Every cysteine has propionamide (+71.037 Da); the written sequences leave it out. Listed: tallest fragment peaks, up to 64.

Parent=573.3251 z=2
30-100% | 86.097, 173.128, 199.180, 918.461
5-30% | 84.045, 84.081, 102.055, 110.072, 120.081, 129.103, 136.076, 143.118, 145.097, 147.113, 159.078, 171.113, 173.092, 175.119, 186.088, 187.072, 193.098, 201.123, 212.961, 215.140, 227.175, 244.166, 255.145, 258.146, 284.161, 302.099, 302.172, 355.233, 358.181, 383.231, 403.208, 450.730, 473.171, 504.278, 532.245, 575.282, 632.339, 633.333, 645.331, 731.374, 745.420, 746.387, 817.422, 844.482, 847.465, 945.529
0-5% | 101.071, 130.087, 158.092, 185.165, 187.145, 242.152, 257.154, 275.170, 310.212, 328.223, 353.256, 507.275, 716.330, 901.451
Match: SLTVLQTQQK
Probability: 90%
Modifications: none; Calculated monoisotopic mass: 1144.6452 Da; Intensity explained: 40%; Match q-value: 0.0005; Protein match: Dystonin (DST, A0AAA9SCC2); Protein positions: 5182-5191; Organism: Bos taurus; Measured neutral mass: 1144.636 Da
Peak assignments:
86.097 imm. L/I
173.128 a2
201.123 b2
745.420 y6
129.103 y1-H2O
945.529 y8
284.161 b3-H2O
302.172 b3
147.113 y1
632.339 y5
258.146 y2-NH3
844.482 y7
84.081 imm. K-NH3
383.231 b4-H2O
504.278 y4
84.045 imm. Q-NH3
130.087 y1-NH3
101.071 imm. Q
275.170 y2

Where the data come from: Organism(s): Bos taurus. Sample details: strain: German Holstein; material: kidney cortex and medulla; medium: total mixed ration, 15% crude protein. Peptides were produced with trypsin as the protease. Measured on Q Exactive HF.